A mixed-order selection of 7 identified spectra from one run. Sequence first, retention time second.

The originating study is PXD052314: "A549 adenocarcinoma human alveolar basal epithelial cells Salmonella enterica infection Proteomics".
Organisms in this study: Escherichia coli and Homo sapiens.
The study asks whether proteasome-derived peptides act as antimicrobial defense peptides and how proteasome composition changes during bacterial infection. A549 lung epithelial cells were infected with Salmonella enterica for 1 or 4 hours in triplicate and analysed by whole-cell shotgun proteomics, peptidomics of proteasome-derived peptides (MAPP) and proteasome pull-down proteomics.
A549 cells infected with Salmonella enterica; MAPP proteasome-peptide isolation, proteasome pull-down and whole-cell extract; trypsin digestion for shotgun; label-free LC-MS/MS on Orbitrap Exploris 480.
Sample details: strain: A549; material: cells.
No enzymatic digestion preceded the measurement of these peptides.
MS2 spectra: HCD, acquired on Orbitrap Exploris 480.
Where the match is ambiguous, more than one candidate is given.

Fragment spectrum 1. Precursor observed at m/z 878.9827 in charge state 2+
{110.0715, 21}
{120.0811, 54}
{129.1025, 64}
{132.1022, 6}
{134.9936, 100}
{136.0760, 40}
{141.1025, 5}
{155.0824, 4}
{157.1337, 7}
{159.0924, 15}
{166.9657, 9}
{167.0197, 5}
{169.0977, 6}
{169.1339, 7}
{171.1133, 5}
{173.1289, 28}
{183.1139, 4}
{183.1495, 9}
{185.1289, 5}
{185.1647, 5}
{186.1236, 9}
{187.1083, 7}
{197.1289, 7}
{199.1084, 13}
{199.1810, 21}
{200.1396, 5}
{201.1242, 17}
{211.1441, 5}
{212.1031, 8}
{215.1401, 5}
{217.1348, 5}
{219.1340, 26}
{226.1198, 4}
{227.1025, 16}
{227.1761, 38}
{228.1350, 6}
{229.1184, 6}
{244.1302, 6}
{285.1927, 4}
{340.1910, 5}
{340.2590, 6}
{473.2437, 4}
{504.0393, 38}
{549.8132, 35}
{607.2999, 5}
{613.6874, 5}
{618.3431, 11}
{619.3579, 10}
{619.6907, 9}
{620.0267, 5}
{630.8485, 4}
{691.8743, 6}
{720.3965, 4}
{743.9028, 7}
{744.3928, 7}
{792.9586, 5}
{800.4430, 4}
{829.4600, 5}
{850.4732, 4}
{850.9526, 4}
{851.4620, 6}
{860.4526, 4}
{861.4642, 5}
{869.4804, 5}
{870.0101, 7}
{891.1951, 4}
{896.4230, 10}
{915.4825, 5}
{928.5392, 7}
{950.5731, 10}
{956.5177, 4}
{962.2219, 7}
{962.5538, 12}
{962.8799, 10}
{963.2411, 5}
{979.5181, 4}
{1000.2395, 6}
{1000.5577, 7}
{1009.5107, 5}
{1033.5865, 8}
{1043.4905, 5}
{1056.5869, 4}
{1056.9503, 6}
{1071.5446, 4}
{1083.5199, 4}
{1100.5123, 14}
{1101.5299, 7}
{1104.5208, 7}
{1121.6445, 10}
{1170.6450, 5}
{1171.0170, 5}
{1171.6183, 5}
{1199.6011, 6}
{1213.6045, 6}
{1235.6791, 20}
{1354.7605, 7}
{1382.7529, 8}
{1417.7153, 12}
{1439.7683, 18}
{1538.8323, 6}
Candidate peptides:
- LLIPRIEDGNNFGVSI (very strong)
What each peak is: 120.0811: imm(F) | 132.1022: y1 | 199.1810: a2 | 201.1242: y2-H2O | 219.1340: y2 | 226.1198: internal-GVS-H2O | 227.1761: b2 | 244.1302: internal-GVS | 340.2590: b3 | 618.3431: b11(2+) | 691.8743: b12(2+) | 720.3965: b13(2+) | 950.5731: b8 | 1121.6445: b10 | 1235.6791: b11 | 1354.7605: a12 | 1382.7529: b12 | 1417.7153: y13 | 1439.7683: b13 | 1538.8323: b14
RT: 83.0 min

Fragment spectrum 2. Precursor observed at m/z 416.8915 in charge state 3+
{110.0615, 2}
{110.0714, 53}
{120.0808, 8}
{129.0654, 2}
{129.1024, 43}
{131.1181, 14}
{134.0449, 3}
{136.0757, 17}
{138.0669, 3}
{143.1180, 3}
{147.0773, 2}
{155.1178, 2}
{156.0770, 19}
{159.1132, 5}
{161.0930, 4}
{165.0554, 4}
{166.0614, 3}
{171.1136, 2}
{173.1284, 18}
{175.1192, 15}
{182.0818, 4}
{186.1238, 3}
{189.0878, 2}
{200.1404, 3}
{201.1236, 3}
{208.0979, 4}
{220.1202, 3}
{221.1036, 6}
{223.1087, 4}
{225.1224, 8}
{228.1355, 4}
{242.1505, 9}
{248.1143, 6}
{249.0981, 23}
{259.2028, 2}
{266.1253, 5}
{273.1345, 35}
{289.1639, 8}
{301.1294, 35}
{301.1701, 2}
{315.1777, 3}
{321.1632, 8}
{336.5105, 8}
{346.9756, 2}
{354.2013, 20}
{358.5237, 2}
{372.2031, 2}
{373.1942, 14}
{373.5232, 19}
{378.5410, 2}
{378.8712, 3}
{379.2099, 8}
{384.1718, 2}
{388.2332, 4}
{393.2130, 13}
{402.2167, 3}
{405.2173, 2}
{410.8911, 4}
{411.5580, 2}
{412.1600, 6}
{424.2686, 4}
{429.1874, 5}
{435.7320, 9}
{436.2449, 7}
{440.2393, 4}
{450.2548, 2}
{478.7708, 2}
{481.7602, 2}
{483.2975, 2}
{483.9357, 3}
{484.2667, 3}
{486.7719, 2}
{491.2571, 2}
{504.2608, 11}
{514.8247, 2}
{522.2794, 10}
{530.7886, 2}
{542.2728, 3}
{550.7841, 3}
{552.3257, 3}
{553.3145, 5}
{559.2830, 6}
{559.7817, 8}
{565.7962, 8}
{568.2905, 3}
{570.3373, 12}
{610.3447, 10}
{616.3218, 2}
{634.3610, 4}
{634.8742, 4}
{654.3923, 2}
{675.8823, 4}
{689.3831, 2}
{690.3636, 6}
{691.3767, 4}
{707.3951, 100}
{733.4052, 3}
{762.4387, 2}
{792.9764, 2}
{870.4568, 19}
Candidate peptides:
- IQHYPGIRQH (very strong)
What each peak is: 110.0714: imm(H) | 136.0757: imm(Y) | 138.0669: y1-H2O | 156.0770: y1 | 225.1224: b2-NH3 | 242.1505: b2 | 266.1253: y2-H2O | 336.5105: y8(3+) | 354.2013: y6(2+) | 379.2099: b3 | 405.2173: b7(2+) | 410.8911: p-H2O(3+) | 424.2686: internal-PGIR | 429.1874: internal-QHY | 435.7320: y7(2+) | 440.2393: y3 | 504.2608: y8(2+) | 542.2728: b4 | 552.3257: internal-PGIRQ | 553.3145: y4 | 559.7817: y9-NH3(2+) | 568.2905: y9(2+) | 610.3447: y5 | 690.3636: y6-NH3 | 707.3951: y6 | 870.4568: y7
RT: 20.0 min

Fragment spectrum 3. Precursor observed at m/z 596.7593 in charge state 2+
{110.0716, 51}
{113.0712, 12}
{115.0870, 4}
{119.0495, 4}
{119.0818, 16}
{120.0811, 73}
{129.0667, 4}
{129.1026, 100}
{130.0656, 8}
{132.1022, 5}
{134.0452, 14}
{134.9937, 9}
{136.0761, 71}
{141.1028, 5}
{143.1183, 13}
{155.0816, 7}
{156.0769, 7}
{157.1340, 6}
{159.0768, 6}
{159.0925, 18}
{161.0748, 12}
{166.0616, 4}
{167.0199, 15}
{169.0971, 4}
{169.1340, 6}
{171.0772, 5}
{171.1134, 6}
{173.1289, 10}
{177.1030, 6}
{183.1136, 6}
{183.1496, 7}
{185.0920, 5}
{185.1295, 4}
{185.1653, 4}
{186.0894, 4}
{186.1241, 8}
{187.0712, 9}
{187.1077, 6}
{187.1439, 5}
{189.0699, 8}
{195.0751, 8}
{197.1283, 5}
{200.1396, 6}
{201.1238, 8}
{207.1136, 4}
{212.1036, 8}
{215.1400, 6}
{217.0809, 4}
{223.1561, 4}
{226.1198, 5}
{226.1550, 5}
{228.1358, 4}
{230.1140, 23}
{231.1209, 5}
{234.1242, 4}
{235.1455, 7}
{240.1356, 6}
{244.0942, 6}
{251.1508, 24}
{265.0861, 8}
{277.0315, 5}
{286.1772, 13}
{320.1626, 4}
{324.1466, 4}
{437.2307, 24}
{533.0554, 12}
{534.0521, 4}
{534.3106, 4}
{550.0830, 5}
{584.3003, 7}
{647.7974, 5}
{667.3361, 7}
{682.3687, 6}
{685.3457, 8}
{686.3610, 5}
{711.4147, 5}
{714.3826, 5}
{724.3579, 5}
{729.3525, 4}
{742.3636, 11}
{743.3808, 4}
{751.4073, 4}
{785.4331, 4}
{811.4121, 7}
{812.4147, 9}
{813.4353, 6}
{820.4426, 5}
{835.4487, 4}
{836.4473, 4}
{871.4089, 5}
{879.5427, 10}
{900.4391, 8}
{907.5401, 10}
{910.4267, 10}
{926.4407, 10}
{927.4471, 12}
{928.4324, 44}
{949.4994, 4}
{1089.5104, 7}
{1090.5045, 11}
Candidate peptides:
- LHWFTGEGMD (very strong)
What each peak is: 110.0716: imm(H) | 120.0811: imm(F) | 134.0452: y1 | 159.0925: imm(W) | 223.1561: a2 | 244.0942: internal-GEG | 251.1508: b2 | 265.0861: y2 | 437.2307: b3 | 584.3003: b4 | 667.3361: b5-H2O | 685.3457: b5 | 724.3579: b6-H2O | 742.3636: b6 | 871.4089: b7 | 900.4391: a8 | 910.4267: b8-H2O | 928.4324: b8
RT: 61.7 min

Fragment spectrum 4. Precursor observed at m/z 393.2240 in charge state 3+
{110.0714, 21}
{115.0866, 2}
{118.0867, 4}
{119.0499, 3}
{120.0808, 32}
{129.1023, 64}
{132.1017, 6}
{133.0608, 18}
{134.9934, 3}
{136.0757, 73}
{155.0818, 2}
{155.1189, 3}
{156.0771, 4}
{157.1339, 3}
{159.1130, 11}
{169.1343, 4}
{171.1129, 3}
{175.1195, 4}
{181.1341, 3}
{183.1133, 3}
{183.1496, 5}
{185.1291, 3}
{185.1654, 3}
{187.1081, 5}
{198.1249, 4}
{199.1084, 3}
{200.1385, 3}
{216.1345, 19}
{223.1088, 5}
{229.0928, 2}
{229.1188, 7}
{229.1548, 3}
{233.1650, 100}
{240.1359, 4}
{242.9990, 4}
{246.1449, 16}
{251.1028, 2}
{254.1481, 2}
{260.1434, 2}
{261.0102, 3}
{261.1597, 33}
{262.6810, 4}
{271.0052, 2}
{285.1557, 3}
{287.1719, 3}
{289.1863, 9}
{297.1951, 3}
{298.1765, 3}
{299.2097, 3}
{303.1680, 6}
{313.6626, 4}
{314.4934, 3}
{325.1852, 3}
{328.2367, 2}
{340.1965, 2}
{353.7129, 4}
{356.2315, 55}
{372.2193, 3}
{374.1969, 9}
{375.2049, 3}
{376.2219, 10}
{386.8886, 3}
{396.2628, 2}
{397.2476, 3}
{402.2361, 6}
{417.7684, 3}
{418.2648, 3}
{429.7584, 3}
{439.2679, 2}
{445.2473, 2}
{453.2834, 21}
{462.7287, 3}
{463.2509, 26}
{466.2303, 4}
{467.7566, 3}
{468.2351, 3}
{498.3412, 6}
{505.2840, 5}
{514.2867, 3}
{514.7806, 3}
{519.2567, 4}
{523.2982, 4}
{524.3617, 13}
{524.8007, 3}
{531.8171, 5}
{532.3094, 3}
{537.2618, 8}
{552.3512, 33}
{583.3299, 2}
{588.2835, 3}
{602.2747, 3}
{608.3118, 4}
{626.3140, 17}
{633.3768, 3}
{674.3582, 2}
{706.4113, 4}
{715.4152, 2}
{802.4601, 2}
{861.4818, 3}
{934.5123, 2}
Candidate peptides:
- KGIGPVYSSKAA (very strong)
What each peak is: 136.0757: imm(Y) | 285.1557: internal-SSK-H2O | 287.1719: internal-SKA | 289.1863: y3 | 299.2097: b3 | 303.1680: internal-SSK | 313.6626: y6(2+) | 328.2367: a4 | 356.2315: b4 | 376.2219: y4 | 445.2473: b9(2+) | 453.2834: b5 | 463.2509: y5 | 466.2303: internal-YSSK | 524.3617: a6 | 552.3512: b6 | 608.3118: y6-H2O | 626.3140: y6 | 715.4152: b7 | 802.4601: b8
RT: 25.3 min

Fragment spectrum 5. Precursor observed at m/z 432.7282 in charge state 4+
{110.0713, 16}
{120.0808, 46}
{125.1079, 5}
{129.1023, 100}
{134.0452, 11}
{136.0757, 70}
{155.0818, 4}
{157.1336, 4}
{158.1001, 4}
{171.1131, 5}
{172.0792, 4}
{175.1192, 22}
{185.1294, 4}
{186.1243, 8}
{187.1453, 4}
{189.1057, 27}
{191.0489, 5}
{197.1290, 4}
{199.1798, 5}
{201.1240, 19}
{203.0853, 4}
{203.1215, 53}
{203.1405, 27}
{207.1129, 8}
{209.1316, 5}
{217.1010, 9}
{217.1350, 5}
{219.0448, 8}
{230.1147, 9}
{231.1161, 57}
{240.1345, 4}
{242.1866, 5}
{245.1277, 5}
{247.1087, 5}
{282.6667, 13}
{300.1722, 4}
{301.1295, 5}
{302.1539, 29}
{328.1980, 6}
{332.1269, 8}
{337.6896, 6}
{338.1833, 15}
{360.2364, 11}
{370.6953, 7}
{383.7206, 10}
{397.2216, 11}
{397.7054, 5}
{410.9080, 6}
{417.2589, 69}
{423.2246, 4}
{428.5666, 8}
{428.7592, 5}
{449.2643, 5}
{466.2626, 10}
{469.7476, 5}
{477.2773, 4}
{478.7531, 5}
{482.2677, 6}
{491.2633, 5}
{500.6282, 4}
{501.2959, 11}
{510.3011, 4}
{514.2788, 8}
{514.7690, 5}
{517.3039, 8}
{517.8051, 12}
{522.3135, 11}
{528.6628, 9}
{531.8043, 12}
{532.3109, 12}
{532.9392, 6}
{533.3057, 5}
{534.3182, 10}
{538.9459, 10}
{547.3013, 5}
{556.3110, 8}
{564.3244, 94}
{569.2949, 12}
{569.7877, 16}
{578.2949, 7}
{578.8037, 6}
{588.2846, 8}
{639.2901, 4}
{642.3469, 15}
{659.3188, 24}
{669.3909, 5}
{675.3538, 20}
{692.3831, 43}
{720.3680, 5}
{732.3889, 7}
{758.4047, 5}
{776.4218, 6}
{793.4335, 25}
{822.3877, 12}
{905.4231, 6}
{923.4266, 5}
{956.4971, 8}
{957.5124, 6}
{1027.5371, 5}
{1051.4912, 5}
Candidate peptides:
- LCDIKQAYTQFGGKR (very strong)
What each peak is: 120.0808: imm(F) | 136.0757: imm(Y) | 175.1192: y1 | 186.1243: internal-GK | 189.1057: a2 | 191.0489: internal-CD-CO | 209.1316: y4(2+) | 217.1010: b2 | 219.0448: internal-CD | 230.1147: internal-TQ | 242.1866: internal-IK | 282.6667: y5(2+) | 328.1980: internal-KQA | 332.1269: b3 | 338.1833: y6-NH3(2+) | 360.2364: y3 | 397.2216: y7(2+) | 417.2589: y4 | 428.5666: y11(3+) | 466.2626: y12(3+) | 469.7476: y8-H2O(2+) | 478.7531: y8(2+) | 491.2633: internal-KQAY | 514.2788: y9(2+) | 538.9459: y14(3+) | 547.3013: y5-NH3 | 564.3244: y5 | 569.2949: y10-H2O(2+) | 569.7877: y10-NH3(2+) | 578.2949: y10(2+) | 642.3469: y11(2+) | 675.3538: y6-NH3 | 692.3831: y6 | 793.4335: y7 | 956.4971: y8 | 1027.5371: y9
RT: 45.0 min

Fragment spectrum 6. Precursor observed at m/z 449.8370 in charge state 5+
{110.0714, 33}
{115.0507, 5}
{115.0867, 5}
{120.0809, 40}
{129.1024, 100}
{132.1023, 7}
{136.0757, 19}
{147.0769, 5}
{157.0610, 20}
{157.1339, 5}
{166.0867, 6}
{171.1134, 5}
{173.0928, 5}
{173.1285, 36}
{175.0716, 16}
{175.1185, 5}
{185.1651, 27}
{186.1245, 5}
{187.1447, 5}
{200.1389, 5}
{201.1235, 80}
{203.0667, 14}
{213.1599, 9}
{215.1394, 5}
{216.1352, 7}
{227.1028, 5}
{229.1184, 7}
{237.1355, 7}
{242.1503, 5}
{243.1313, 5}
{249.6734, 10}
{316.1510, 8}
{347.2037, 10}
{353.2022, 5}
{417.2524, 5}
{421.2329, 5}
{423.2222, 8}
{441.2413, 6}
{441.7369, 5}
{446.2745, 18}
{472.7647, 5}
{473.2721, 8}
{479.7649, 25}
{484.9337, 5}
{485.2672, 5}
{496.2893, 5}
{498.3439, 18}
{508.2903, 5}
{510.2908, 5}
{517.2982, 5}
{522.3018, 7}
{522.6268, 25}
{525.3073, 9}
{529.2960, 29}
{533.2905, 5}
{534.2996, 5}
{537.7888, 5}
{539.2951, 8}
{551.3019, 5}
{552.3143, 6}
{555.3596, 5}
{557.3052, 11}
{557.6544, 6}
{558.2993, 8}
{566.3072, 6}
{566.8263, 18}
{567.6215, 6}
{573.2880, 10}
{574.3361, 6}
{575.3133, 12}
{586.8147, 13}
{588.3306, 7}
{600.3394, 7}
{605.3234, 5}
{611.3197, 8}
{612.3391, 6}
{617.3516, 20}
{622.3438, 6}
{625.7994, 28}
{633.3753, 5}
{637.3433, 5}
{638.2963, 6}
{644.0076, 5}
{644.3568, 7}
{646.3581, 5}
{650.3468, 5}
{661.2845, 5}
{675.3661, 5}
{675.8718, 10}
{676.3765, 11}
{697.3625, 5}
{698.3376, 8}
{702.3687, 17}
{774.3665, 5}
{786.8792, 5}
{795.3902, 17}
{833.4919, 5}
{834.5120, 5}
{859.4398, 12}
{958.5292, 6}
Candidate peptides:
- SDIVIKDSNTDVGAKNYRHL (very strong)
What each peak is: 110.0714: imm(H) | 132.1023: y1 | 136.0757: imm(Y) | 175.0716: a2 | 203.0667: b2 | 316.1510: b3 | 353.2022: y9(3+) | 479.7649: y8(2+) | 510.2908: b5-H2O | 529.2960: y9(2+) | 573.2880: y15(3+) | 586.8147: y10(2+) | 588.3306: y4 | 637.3433: y11(2+) | 644.0076: y17(3+) | 702.3687: y5 | 786.8792: y14-NH3(2+) | 795.3902: y14(2+) | 859.4398: y15(2+) | 958.5292: y8
RT: 36.4 min

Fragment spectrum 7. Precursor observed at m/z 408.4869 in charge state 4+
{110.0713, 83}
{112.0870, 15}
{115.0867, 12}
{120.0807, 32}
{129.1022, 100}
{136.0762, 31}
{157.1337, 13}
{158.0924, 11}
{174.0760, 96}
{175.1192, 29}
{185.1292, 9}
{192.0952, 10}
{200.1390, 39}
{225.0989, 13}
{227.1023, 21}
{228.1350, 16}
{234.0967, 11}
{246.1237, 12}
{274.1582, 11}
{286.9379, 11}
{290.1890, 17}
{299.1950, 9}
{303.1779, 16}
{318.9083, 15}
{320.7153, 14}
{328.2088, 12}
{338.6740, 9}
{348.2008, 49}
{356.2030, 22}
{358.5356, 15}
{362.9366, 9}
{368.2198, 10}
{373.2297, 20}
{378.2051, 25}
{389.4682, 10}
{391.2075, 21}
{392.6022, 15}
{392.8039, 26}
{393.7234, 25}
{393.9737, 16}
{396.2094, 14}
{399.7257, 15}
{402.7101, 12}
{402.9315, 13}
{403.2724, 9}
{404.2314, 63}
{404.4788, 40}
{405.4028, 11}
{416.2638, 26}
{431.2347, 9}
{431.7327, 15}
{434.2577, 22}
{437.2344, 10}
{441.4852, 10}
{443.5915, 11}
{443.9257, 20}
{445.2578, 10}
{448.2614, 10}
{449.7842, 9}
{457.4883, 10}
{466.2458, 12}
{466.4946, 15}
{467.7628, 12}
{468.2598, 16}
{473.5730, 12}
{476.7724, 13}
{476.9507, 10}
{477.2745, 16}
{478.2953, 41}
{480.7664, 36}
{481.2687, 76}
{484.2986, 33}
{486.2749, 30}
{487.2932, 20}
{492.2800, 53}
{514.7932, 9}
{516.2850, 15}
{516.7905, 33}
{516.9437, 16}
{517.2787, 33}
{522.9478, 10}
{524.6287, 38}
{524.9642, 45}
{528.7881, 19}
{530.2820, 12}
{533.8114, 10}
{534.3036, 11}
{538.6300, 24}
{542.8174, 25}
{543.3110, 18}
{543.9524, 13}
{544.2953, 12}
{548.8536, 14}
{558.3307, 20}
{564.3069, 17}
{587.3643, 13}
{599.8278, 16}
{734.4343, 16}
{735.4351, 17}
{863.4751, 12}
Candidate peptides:
- RAYREGALRAALQR (very strong)
What each peak is: 112.0870: imm(R-NH3) | 136.0762: imm(Y) | 158.0924: y1-NH3 | 175.1192: y1 | 274.1582: b4(2+) | 303.1779: y2 | 338.6740: b5(2+) | 358.5356: b9(3+) | 391.2075: b3 | 402.7101: b7(2+) | 404.2314: p-NH3(4+) | 404.4788: p-NH3(4+) 13C | 416.2638: y3 | 443.5915: b12(3+) | 449.7842: y8(2+) | 478.2953: y9(2+) | 486.2749: b13(3+) | 487.2932: y4 | 492.2800: y13(3+) | 528.7881: b9-NH3(2+) | 530.2820: b4-NH3 | 533.8114: y10-H2O(2+) | 534.3036: y10-NH3(2+) | 542.8174: y10(2+) | 558.3307: y5 | 564.3069: b10-NH3(2+) | 599.8278: b11-NH3(2+)
Probably mixed in: GRAAKLAPEFAKRNV, charge 4, m/z 407.74; its peaks: 356.2030: b4 | 484.2986: b5 | 587.3643: y5 | 734.4343: y6 | 863.4751: y7
RT: 28.1 min